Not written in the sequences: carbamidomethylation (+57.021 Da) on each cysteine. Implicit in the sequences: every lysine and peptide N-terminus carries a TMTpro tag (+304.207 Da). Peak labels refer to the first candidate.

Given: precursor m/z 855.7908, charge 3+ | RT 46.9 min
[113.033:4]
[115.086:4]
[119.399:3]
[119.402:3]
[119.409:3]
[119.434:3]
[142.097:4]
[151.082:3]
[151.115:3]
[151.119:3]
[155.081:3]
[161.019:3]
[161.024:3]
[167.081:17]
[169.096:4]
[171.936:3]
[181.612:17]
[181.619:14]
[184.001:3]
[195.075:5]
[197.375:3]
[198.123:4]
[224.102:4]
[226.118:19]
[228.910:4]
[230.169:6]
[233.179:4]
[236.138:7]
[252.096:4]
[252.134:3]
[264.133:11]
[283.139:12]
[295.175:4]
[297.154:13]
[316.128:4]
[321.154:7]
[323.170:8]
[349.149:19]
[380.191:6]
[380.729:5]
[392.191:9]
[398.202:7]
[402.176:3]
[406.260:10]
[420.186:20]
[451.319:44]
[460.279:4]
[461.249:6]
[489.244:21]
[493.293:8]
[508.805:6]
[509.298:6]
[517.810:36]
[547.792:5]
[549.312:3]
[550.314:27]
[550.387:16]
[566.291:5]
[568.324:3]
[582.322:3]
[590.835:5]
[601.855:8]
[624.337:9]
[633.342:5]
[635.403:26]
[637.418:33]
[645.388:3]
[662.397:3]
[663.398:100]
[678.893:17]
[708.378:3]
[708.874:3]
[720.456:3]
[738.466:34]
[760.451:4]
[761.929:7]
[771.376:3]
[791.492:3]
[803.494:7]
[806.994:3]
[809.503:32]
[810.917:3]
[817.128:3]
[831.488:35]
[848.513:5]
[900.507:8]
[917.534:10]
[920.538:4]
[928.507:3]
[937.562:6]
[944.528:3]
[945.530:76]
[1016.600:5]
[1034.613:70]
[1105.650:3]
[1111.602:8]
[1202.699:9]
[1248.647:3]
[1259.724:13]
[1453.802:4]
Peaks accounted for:
y1 +K	451.319
y2 +V	550.387
y3 +S	637.418
y4 +T	738.466
y5 +A	809.503
y6 +Q	937.562
y7 +P	1034.613
y7²⁺	517.810
y8 +A	1105.650
y9 +P	1202.699
y9²⁺	601.855
y10 +G	1259.724
y11²⁺ +P	678.893
y13²⁺ +PS[+79.9663]	810.917
b1 +T	406.260
b2 +S	493.293
b3 +G	550.314
b4 +L	663.398
b5 +P	760.451
b6 +A	831.488
b7 +N	945.530
y4-H2O	720.456
y5-H2O	791.492
y6-NH3	920.538
y6-H2O²⁺	460.279
y7-H2O	1016.600
y7-H2O²⁺	508.805
y7-NH3²⁺	509.298
y13-H3PO4²⁺	761.929
b4-H2O	645.388
b7-NH3	928.507
b9-H3PO4	1111.602
a4	635.403
a6	803.494
a7	917.534
internal PG	155.081
internal PA	169.096
internal PQ-CO	198.123
internal PQ	226.118
internal PGP	252.134
internal PAN	283.139
internal APQ	297.154
internal PGPA	323.170
internal PANP	380.191
internal PQAT	398.202
internal PAPQAT	566.291
Peptide: TSGLPANPS[+79.9663]PGPAPQATSVK
Estimated confidence: 99%
Could also be: -
Elemental formula: C97[13C]14H184N25[15N]4O37P
Error: +0.4 ppm
Backbone bonds with an ion: 18 of 19
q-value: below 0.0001
From protein: KAT8 regulatory NSL complex subunit 3 (KANSL3, Q9P2N6)
Organism: Homo sapiens
Measured neutral mass: 2564.351 Da

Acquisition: The sample originates from Homo sapiens. Sample conditions: strain: RPE1; material: cells; tmt mix: wild type and Cdh1 mutant, barasertib and untreated. Proteolytic enzyme: trypsin. Spectra were recorded on Orbitrap Eclipse using HCD fragmentation.